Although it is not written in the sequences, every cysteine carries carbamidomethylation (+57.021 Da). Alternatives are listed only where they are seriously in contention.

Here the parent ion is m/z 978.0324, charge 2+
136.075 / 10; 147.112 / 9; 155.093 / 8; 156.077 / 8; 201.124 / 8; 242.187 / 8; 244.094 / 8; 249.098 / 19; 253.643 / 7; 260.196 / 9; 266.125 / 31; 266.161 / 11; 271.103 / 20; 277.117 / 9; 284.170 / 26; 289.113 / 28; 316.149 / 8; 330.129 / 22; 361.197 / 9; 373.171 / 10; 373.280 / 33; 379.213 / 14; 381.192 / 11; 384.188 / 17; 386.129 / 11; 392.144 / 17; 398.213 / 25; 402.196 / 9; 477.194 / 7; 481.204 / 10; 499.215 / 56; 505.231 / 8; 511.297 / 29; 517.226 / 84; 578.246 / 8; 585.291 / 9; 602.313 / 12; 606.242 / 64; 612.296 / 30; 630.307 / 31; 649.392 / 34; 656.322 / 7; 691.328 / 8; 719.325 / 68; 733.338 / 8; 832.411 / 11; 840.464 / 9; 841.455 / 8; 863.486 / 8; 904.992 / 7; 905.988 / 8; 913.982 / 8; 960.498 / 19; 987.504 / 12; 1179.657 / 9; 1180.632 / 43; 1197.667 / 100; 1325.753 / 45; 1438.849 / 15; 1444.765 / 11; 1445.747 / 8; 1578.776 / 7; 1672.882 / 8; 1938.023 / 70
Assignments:
* 147.112 = y1+
* 201.124 = internal SL
* 242.187 = internal IK
* 266.161 = y2-H2O+
* 271.103 = b4-H2O+
* 284.170 = y2+
* 289.113 = b4+
* 316.149 = internal SLD
* 373.171 = internal GSLD
* 381.192 = y3-NH3+
* 384.188 = b5-H2O+
* 398.213 = y3+
* 402.196 = b5+
* 499.215 = b6-H2O+
* 511.297 = y4+
* 517.226 = b6+
* 602.313 = a7+
* 612.296 = b7-H2O+
* 630.307 = b7+
* 840.464 = y7+
* 1179.657 = y10-H2O+
* 1180.632 = y10-NH3+
* 1197.667 = y10+
* 1325.753 = y11+
* 1438.849 = y12+
* 1444.765 = b14+
Assignment: SGGSLDIKPLFTIDINHK (prob. 99%)
Mods: none; Molecular formula: C88H143N23O27; Theoretical neutral mass: 1954.0524 Da; Matched intensity: 52%; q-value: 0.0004

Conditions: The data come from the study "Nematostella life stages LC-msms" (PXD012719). The specimen is from Nematostella vectensis. Digestion enzyme: trypsin. For these measurements the instrument was Q Exactive. Processing: isotope clusters collapsed and converted to charge 1; other peaks left as measured.